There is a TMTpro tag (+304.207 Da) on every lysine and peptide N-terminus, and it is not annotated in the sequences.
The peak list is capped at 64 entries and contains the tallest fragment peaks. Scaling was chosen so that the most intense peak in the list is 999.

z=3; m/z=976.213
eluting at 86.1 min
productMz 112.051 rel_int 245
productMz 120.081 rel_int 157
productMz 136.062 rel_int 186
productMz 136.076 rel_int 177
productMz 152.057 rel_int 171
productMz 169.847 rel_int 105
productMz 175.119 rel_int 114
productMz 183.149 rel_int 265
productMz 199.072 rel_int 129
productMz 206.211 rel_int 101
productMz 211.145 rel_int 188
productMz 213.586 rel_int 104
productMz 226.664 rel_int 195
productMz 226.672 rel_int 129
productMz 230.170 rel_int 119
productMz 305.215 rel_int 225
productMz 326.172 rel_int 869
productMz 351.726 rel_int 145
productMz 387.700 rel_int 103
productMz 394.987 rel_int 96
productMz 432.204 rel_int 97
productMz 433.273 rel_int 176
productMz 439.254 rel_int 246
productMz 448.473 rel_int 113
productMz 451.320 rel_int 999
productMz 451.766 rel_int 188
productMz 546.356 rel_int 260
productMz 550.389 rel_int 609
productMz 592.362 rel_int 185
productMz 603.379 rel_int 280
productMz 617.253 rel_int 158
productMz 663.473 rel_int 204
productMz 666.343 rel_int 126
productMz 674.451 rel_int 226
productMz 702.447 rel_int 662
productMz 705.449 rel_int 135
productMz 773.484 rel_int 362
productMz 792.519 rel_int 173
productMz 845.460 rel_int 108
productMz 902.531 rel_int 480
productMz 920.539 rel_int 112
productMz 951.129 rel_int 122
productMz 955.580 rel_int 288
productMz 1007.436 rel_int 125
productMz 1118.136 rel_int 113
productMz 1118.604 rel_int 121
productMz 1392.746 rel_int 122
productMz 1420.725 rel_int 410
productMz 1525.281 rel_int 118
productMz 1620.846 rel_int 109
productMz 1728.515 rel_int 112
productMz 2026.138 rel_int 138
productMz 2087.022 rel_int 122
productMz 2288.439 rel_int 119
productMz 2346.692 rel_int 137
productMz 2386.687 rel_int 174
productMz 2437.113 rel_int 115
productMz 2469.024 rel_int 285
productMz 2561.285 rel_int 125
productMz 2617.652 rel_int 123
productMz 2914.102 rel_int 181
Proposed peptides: {"QLGVAESESSGAPIDLLYELVK": "99%"}
Mods: only the fixed ones
Chemical formula: C119[13C]14H218N26[15N]4O42
Theoretical neutral mass: 2925.6196 Da
Share of listed intensity explained: 56%
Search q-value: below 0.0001
Protein match: Protein Wiz (WIZ, O95785)
Neutral mass: 2925.617 Da
Residues the ladder does not order: S7-E8, S9-A12, P13-L17
Fragment annotation: 136.08 immonium Y, 183.15 internal PI-CO, 211.15 internal PI, 305.22 cleaved tag, 326.17 internal PID, 433.27 b1, 439.25 internal PIDL, 451.32 y1, 546.36 b2, 550.39 y2, 603.38 b3, 663.47 y3, 674.45 a4, 702.45 b4, 773.48 b5, 792.52 y4, 902.53 b6, 955.58 y5, 1118.60 b8, 1420.73 b12

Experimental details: organism=Homo sapiens. Recorded for this sample: strain: LNCaP; material: nuclear lysate. Digest: trypsin. Instrument and fragmentation method: Orbitrap Exploris 480, HCD.